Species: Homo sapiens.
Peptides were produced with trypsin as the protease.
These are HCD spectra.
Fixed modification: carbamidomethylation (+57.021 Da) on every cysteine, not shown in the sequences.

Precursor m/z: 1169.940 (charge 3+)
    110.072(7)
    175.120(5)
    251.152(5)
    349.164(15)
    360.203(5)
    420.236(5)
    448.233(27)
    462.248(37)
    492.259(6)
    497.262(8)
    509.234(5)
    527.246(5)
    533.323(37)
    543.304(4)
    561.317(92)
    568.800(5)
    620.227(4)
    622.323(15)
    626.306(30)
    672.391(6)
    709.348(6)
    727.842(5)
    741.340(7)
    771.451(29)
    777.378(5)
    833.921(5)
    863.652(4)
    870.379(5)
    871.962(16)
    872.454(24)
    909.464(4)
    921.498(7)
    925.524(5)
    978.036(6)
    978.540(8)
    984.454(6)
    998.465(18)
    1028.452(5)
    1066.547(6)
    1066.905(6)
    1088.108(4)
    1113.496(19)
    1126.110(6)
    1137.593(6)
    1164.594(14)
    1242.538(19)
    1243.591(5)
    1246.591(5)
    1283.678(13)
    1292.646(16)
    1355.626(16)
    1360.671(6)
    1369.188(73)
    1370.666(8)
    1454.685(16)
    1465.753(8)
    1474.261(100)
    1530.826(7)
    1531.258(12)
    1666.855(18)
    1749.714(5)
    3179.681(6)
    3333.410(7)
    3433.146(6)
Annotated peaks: 110.072 imm(H), 175.120 y1, 251.152 internal-HL, 349.164 internal-PNH, 360.203 y3, 420.236 a4, 448.233 b4, 462.248 internal-PNHL, 497.262 y4, 533.323 a5, 543.304 b5-H2O, 561.317 b5, 626.306 y5, 727.842 y12²⁺, 741.340 y6, 771.451 b7, 777.378 y13²⁺, 833.921 y14²⁺, 870.379 y7, 871.962 b16²⁺, 921.498 b17²⁺, 925.524 b9, 978.036 b18²⁺, 978.540 b18²⁺ M+1, 998.465 y8, 1113.496 y9, 1242.538 y10, 1355.626 y11, 1360.671 y24-NH3²⁺, 1369.188 y24²⁺, 1454.685 y12, 1465.753 y26-NH3²⁺, 1474.261 y26²⁺, 1666.855 y14, 3179.681 y28-H2O
What it could be:
#1 VPNHLPLPGPPFSFQNVLVVLEDKEDEHNAR - high, 99%
Intensity explained: 75%
Cleavages seen: 18 of 30
Source protein: KN motif and ankyrin repeat domain-containing protein 4 (KANK4, Q5T7N3)
Residues whose order the peaks leave open: V1-H4, P6-L7, P8-G9, P10-N16, N29-A30